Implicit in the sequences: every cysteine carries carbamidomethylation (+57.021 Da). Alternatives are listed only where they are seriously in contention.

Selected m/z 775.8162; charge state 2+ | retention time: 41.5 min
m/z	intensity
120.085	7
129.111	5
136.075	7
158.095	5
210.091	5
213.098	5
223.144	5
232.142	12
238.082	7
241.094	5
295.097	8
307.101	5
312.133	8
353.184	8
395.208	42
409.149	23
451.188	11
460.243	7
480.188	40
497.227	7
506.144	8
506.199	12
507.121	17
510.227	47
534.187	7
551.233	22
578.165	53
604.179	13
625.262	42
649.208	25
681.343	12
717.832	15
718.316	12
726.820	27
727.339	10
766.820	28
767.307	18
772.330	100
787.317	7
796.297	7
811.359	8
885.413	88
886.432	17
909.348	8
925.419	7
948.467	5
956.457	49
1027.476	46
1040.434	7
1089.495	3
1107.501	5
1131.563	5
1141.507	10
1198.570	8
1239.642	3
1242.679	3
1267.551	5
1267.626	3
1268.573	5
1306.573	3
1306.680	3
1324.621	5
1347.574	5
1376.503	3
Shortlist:
1. QGS(ph)GNAALFDDYGR (confidence 0.99)
PTMs: phosphorylation on S3
Monoisotopic mass: 1549.6199 Da
Error: -1.3 ppm
Share of listed intensity explained: 67%
Bond coverage: 11 of 13
Observed mass: 1549.618 Da
Order taken from the database: Q1-S3
Labelled peaks:
232.14,y(2)
395.21,y(3)
510.23,y(4)
625.26,y(5)
772.33,y(6)
885.41,y(7)
956.46,y(8)
1027.48,y(9)
1141.51,y(10)
1198.57,y(11)
1376.50,b(13)
1267.55,y(12)-H3PO4
1324.62,y(13)-H3PO4
312.13,b(4)-H3PO4
506.14,b(5)-H2O
507.12,b(5)-NH3
578.17,b(6)-NH3
649.21,b(7)-NH3
681.34,b(8)-H3PO4
909.35,b(9)-NH3
158.10,a(2)
726.82,p-H3PO4²⁺
766.82,p-H2O²⁺
767.31,p-NH3²⁺
136.08,Y immonium

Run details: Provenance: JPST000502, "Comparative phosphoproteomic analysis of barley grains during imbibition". Experimental condition: organism: Hordeum vulgare; strain: Golden Promise; material: embryo; extract: phosphopeptide enrichment (HAMMOC, titania). The digest was prepared with trypsin. Instrument for these spectra: TripleTOF 5600.